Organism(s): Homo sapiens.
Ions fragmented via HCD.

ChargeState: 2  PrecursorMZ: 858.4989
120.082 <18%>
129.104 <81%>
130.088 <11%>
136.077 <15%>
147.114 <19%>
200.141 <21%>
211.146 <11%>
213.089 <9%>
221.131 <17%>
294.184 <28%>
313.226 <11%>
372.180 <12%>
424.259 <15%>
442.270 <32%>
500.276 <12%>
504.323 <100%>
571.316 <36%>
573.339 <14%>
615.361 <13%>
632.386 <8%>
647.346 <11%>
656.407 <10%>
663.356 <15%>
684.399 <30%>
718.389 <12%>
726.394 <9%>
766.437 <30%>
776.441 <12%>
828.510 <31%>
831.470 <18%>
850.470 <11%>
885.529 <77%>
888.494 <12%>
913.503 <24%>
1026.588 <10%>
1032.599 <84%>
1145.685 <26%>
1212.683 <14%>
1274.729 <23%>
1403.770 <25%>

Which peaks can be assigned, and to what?
147.114: y1; 294.184: y2; 504.323: y4; 632.386: y5; 828.510: y7; 885.529: y8; 1032.599: y9; 1145.685: y10; 1274.729: y11; 1403.770: y12; 766.437: y13++; 313.226: b3; 442.270: b4; 571.316: b5; 684.399: b6; 831.470: b7; 888.494: b8; 1212.683: b11; 129.104: y1-H2O; 130.088: y1-NH3; 615.361: y5-NH3; 424.259: b4-H2O; 776.441: b14-H2O++; 656.407: a6; 200.141: internal AK; 211.146: internal PL; 372.180: internal EEI; 500.276: internal KEEI; 120.082: imm F

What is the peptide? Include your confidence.
IAKEEIFGPVQPLFK [probable]

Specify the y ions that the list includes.
y1, y2, y4, y5, y7, y8, y9, y10, y11, y12 and y13.